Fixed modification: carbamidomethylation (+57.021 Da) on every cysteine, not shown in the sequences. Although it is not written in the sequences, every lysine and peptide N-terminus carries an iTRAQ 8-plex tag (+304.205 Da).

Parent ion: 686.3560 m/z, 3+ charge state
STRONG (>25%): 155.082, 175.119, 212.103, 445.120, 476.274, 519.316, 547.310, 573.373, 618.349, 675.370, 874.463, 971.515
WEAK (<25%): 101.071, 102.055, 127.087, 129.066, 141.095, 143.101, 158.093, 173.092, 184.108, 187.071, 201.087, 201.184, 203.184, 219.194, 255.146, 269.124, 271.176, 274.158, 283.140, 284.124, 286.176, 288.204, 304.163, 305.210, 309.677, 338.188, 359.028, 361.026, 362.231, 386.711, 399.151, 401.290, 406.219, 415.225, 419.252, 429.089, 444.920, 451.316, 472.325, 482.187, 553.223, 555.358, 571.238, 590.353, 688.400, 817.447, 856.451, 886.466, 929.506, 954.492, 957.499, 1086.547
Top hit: GGGAAGPGGAEPGEDTALLR
Match confidence: 0.99
Theoretical neutral mass: 2056.0492 Da | Precursor mass error: -1.5 ppm | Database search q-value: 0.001 | From protein: Histone-lysine N-methyltransferase 2B (Kmt2b, A0A0G2K1E3) | Position in protein: 50-69 | Stretches of unproven order: P7-G9
Ions assigned: {"int GA-CO": 101.07, "Imm-E": 102.06, "int GP-CO": 127.09, "int GA": 129.07, "int GP": 155.08, "y1-NH3": 158.09, "int TA": 173.09, "y1": 175.12, "int GE": 187.07, "int AE": 201.09, "int GPG": 212.10, "int GPGG": 269.12, "y2-NH3": 271.18, "int AGPG": 283.14, "int EPG": 284.12, "int TAL": 286.18, "y2": 288.20, "whole tag": 305.21, "b1": 362.23, "int PGED": 399.15, "y3": 401.29, "b2": 419.25, "y4": 472.33, "b3": 476.27, "a4": 519.32, "b4": 547.31, "y5-H2O": 555.36, "int PGEDTA": 571.24, "y5": 573.37, "a5": 590.35, "b5": 618.35, "b6": 675.37, "y6": 688.40, "y7": 817.45, "y8-H2O": 856.45, "y8": 874.46, "b9": 886.47, "a10": 929.51, "y9-NH3": 954.49, "b10": 957.50, "y9": 971.52, "b11": 1086.55}

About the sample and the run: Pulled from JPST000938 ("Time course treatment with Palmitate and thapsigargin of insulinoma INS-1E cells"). Sample organism: Rattus rattus. Sample details: material: INS-1E insulinoma cells; strain: INS-1E. Digestion protease: trypsin. Acquired on LTQ Orbitrap Velos with HCD.